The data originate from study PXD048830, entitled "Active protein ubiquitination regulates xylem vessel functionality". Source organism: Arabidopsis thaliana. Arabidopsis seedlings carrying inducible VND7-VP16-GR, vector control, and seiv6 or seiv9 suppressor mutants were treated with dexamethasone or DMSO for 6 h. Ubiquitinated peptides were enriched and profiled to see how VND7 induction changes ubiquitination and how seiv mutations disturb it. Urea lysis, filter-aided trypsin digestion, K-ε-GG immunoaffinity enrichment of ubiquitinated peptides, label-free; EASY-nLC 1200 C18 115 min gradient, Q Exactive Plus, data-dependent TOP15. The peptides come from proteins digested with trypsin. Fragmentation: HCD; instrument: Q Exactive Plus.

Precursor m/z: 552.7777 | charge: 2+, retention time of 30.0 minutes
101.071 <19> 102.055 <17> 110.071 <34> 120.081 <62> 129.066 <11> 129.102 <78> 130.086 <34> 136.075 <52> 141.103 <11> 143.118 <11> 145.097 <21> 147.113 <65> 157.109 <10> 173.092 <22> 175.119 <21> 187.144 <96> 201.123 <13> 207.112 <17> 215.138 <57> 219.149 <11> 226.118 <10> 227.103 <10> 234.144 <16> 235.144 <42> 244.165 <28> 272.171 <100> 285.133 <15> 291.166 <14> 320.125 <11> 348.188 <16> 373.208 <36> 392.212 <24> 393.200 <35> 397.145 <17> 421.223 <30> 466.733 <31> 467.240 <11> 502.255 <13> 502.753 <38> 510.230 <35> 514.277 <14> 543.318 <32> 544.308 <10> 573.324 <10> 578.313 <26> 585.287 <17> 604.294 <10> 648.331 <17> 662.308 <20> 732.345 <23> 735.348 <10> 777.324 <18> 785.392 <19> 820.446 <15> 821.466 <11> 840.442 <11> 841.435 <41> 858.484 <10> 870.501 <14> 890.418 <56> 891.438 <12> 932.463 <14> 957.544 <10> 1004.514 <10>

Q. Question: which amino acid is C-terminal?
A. Lysine (K)

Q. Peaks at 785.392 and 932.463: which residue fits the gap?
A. For a gap of 147.071, the match is phenylalanine (F), with residue mass 147.068.

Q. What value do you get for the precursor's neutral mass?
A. The m/z less the proton mass (1.00728), all multiplied by 2, is 1103.541 Da.

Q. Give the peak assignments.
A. 147.113 [y1+ +K]; 373.208 [y3+ +PE]; 648.331 [y5+ +FQ]; 785.392 [y6+ +H]; 393.200 [y6++]; 932.463 [y7+ +F]; 466.733 [y7++]; 502.255 [y8++ +A]; 173.092 [b2+ +TA]; 604.294 [b5+ +FHF]; 732.345 [b6+ +Q]; 129.102 [y1-H2O+]; 130.086 [y1-NH3+]; 145.097 [a2+]; 101.071 [imm. Q]; 102.055 [imm. E]; 110.071 [imm. H]; 120.081 [imm. F]

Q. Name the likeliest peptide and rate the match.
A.
1) TAFHFQPEK - confident, 99%

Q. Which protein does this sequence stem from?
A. Acid beta-fructofuranosidase 3, vacuolar (BFRUCT3, Q43348), residues 107 to 115 (shared; other genes: 3).